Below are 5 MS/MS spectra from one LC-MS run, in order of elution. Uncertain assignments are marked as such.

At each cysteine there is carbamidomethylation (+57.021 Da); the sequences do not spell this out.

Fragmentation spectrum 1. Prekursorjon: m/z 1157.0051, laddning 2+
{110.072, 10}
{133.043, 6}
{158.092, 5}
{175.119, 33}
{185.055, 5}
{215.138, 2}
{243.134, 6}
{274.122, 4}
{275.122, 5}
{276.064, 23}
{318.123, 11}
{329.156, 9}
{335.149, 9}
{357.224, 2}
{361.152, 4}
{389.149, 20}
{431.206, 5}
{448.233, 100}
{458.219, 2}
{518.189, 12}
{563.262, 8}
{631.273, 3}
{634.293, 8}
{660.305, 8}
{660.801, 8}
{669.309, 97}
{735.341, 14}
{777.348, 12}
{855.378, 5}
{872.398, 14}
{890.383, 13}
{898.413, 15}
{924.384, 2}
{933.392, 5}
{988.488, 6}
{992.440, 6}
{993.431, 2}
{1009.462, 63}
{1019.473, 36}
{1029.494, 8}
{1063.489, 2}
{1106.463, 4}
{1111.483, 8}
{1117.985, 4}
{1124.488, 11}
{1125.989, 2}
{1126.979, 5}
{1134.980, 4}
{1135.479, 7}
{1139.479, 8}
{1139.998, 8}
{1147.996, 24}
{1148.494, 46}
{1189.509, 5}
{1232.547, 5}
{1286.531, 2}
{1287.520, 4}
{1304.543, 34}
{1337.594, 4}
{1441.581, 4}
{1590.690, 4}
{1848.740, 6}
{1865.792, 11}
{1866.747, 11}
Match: CDLELETN(+0.98)GRDHHTADLCR, probability 99%
Marked peaks:
175.119  y(1)
335.149  y(2)
448.233  y(3)
563.262  y(4)
634.293  y(5)
735.341  y(6)
872.398  y(7)
1009.462  y(8)
1124.488  y(9)
1337.594  y(11)
669.309  y(11)^2
777.348  y(13)^2
898.413  y(15)^2
1019.473  y(17)^2
276.064  b(2)
389.149  b(3)
518.189  b(4)
631.273  b(5)
1189.509  b(10)
1304.543  b(11)
1441.581  b(12)
1865.792  b(16)
933.392  b(16)^2
158.092  y(1)-NH3
318.123  y(2)-NH3
431.206  y(3)-NH3
855.378  y(7)-NH3
992.440  y(8)-NH3
1106.463  y(9)-H2O
660.305  y(11)-H2O^2
660.801  y(11)-NH3^2
1286.531  b(11)-H2O
1287.520  b(11)-NH3
1848.740  b(16)-NH3
924.384  b(16)-H2O^2
133.043  a(1)
361.152  a(3)
1147.996  parent-H2O^2
1148.494  parent-NH3^2
215.138  internal-LE-CO
243.134  internal-LE
274.122  internal-LC
329.156  internal-N(+0.98)GR
110.072  imm(H)

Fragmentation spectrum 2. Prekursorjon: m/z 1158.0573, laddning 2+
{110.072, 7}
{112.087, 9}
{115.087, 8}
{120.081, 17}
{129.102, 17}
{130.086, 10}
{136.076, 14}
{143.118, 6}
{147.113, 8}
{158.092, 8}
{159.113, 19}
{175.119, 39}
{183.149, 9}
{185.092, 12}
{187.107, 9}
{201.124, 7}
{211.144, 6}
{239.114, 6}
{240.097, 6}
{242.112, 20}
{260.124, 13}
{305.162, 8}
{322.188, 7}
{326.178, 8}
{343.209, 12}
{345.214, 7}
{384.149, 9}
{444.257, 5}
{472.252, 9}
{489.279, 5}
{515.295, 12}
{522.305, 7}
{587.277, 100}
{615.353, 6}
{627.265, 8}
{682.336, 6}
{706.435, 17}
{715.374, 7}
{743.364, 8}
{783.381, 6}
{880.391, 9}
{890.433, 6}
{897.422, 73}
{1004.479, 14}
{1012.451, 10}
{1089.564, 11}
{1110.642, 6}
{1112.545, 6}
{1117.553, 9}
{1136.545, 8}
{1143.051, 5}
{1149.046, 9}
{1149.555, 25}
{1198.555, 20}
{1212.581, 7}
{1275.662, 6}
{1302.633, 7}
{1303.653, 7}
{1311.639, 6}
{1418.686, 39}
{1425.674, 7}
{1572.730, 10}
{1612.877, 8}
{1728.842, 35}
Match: SVREDGVFNISVDNTCSLFR, probability 99%
Marked peaks:
175.119  y(1)
322.188  y(2)
522.305  y(4)
682.336  y(5)
783.381  y(6)
897.422  y(7)
1012.451  y(8)
1198.555  y(10)
1311.639  y(11)
1425.674  y(12)
1572.730  y(13)
1728.842  y(15)
187.107  b(2)
343.209  b(3)
472.252  b(4)
587.277  b(5)
743.364  b(7)
890.433  b(8)
1004.479  b(9)
1117.553  b(10)
1303.653  b(12)
1418.686  b(13)
158.092  y(1)-NH3
305.162  y(2)-NH3
880.391  y(7)-NH3
326.178  b(3)-NH3
627.265  b(6)-NH3
159.113  a(2)
444.257  a(4)
715.374  a(7)
1089.564  a(10)
1275.662  a(12)
1149.046  parent-H2O^2
1149.555  parent-NH3^2
201.124  internal-IS
112.087  imm(R-NH3)
120.081  imm(F)

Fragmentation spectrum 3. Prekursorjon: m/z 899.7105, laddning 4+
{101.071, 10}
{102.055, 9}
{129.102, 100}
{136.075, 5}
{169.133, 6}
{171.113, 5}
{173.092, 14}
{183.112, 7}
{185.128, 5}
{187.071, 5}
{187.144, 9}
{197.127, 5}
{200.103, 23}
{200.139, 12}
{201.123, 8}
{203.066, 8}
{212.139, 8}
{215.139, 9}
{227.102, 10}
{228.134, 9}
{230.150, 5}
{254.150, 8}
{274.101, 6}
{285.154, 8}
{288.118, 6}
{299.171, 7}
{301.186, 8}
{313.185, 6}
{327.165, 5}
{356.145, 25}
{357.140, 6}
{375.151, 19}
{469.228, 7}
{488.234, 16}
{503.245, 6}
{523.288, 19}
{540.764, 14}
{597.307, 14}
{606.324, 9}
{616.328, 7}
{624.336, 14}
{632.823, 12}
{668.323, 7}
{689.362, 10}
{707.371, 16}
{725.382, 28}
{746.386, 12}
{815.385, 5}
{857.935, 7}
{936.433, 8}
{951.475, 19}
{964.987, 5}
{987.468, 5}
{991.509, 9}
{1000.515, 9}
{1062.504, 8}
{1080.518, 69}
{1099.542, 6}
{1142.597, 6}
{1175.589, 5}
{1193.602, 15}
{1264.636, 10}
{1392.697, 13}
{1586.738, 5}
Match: GAVGCRLQRRVPANYADGVYQALEEPQ(+0.98)LPNPR, probability 70%; alternatively GAVGCRLQRRVPANYADGVYQALEEPQLPN(+0.98)PR, probability 20%
Marked peaks, assuming the first:
725.382  y(6)
951.475  y(8)
1080.518  y(9)
540.764  y(9)^2
1193.602  y(10)
597.307  y(10)^2
1264.636  y(11)
632.823  y(11)^2
1392.697  y(12)
228.134  b(3)
285.154  b(4)
1062.504  y(9)-H2O
1175.589  y(10)-H2O
101.071  a(2)
200.139  a(3)
313.185  internal-QAL
469.228  internal-LEEP
102.055  imm(E)
136.075  imm(Y)

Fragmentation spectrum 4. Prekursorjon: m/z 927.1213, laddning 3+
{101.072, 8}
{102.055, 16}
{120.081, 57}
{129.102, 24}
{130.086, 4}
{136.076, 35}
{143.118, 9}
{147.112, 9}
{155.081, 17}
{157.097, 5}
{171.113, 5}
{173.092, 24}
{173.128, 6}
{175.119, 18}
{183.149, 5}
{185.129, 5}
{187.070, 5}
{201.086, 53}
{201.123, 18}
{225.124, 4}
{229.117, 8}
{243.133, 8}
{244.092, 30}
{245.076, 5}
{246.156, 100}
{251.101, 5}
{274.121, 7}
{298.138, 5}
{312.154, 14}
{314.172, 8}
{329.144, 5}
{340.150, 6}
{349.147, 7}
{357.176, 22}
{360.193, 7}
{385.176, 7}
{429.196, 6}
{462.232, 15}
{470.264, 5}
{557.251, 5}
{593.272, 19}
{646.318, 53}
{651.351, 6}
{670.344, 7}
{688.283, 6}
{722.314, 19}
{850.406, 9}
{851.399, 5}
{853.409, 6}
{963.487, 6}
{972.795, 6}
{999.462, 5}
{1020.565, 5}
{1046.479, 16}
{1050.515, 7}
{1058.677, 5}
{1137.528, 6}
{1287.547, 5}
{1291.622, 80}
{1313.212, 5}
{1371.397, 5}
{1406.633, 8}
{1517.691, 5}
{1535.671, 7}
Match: AELDQLLSGFGLEDPGSSLKEMTDAR, probability 99%
Marked peaks:
175.119  y(1)
246.156  y(2)
462.232  y(4)
593.272  y(5)
722.314  y(6)
850.406  y(7)
963.487  y(8)
1050.515  y(9)
1291.622  y(12)
646.318  y(12)^2
1406.633  y(13)
1535.671  y(14)
853.409  y(16)^2
201.086  b(2)
314.172  b(3)
429.196  b(4)
557.251  b(5)
670.344  b(6)
1517.691  y(14)-H2O
173.092  a(2)
143.118  internal-GL-CO
155.081  internal-PG
171.113  internal-GL
173.128  internal-LS-CO
187.070  internal-DA
201.123  internal-LS
225.124  internal-EL-H2O
229.117  internal-LD
243.133  internal-EL
244.092  internal-DQ
245.076  internal-ED
329.144  internal-PGSS
349.147  internal-SGFG
357.176  internal-LDQ
101.072  imm(Q)
102.055  imm(E)
120.081  imm(F)

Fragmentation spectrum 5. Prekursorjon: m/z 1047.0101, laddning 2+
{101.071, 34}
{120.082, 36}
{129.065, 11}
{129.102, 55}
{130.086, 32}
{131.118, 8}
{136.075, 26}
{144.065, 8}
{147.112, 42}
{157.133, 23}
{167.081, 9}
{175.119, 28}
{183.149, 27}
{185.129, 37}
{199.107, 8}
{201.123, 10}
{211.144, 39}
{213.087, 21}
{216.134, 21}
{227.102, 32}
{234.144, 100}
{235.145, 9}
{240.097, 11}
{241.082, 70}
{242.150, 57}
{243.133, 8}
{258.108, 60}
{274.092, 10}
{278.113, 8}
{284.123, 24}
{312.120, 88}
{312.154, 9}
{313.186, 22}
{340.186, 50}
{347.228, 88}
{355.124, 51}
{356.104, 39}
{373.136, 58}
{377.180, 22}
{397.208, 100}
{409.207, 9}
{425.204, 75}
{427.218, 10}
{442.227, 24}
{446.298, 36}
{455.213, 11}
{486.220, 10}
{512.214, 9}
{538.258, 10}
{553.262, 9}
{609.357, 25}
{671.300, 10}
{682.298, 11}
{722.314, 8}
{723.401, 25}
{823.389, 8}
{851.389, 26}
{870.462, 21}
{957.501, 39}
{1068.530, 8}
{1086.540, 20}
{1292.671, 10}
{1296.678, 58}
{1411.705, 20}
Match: (-17.03)-QEALQEDPLESFNYVLSK, probability 99%
Marked peaks:
147.112  y(1)
234.144  y(2)
347.228  y(3)
446.298  y(4)
609.357  y(5)
723.401  y(6)
870.462  y(7)
957.501  y(8)
1086.540  y(9)
1296.678  y(11)
1411.705  y(12)
241.082  b(2)
312.120  b(3)
425.204  b(4)
553.262  b(5)
682.298  b(6)
129.102  y(1)-H2O
130.086  y(1)-NH3
216.134  y(2)-H2O
1068.530  y(9)-H2O
213.087  a(2)
284.123  a(3)
397.208  a(4)
157.133  internal-AL-CO
183.149  internal-PL-CO
185.129  internal-AL
201.123  internal-LS
211.144  internal-PL
240.097  internal-QE-H2O
242.150  internal-LQ
243.133  internal-LE
258.108  internal-QE
278.113  internal-NY
313.186  internal-ALQ
340.186  internal-PLE
355.124  internal-QED-H2O
373.136  internal-QED
377.180  internal-NYV
427.218  internal-PLES
442.227  internal-EALQ
455.213  internal-EDPL
486.220  internal-LQED
512.214  internal-SFNY
101.071  imm(Q)
120.082  imm(F)
136.075  imm(Y)

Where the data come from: Source organism: Homo sapiens. Digestion was done with trypsin. Fragmentation method: HCD.